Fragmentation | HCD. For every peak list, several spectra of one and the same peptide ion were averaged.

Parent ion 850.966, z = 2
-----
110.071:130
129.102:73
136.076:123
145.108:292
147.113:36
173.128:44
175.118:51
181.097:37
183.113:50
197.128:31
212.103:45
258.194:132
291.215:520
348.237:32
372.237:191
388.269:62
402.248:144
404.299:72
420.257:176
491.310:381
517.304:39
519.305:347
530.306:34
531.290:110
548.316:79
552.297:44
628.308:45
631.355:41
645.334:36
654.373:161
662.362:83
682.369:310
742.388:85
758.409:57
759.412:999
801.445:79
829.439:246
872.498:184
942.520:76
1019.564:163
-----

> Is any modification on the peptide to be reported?
Yes, the peptide bears an iTRAQ 4-plex tag on the N-terminus and an iTRAQ 4-plex tag on K11.

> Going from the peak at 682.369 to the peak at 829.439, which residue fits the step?
Observed 147.070, residue mass 147.068, matched to phenylalanine (F).

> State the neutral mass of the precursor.
Take the m/z, subtract 1.00728, multiply what remains by 2, and you get 1699.917 Da.

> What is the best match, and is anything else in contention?
(+144.10)-INFYFLPNQEK(+144.10)
Estimated confidence: confident
Also possible: none

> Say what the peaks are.
136.076 = imm Y; 145.108 = cleaved tag; 212.103 = int. PN; 258.194 = b1; 291.215 = y1; 372.237 = b2; 402.248 = y2-H2O; 420.257 = y2; 491.310 = a3; 519.305 = b3; 530.306 = y3-H2O; 531.290 = y3-NH3; 548.316 = y3; 645.334 = y4-NH3; 654.373 = a4; 662.362 = y4; 682.369 = b4; 742.388 = y5-NH3; 759.412 = y5; 801.445 = a5; 829.439 = b5; 872.498 = y6; 942.520 = b6; 1019.564 = y7

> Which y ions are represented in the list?
y1, y2, y3, y4, y5, y6 and y7.